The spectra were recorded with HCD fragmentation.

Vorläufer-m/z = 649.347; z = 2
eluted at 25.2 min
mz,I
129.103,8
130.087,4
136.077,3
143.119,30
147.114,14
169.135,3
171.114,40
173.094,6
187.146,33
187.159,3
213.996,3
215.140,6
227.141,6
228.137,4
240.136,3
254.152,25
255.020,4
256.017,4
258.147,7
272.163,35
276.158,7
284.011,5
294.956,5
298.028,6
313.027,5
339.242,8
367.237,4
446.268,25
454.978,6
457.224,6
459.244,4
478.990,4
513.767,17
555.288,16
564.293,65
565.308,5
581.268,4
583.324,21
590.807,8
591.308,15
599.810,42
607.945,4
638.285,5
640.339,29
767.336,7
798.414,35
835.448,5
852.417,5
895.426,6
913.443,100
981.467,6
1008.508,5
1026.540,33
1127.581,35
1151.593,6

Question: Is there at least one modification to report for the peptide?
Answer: The answer is no.

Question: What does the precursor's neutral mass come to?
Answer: Result 1296.679 Da; calc: (m/z − 1.00728) × 2.

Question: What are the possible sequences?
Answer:
1) VATIDSQHGIEK (prob. 0.99)

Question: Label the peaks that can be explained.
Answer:
ion	m/z
y1-H2O	129.10
y1-NH3	130.09
a2	143.12
y1	147.11
b2	171.11
internal AT	173.09
internal TI-CO	187.15
internal TI	215.14
b3-H2O	254.15
y2-H2O	258.15
b3	272.16
y2	276.16
b4-H2O	367.24
y4	446.27
y8^2	457.22
y9^2	513.77
y10-H2O^2	555.29
y10^2	564.29
y5-H2O	565.31
y5	583.32
y11-H2O^2	590.81
y11^2	599.81
prec-H2O^2	640.34
y7	798.41
b8	852.42
y8-H2O	895.43
y8	913.44
y9-H2O	1008.51
y9	1026.54
y10	1127.58

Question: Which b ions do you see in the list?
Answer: b2, b3 and b8.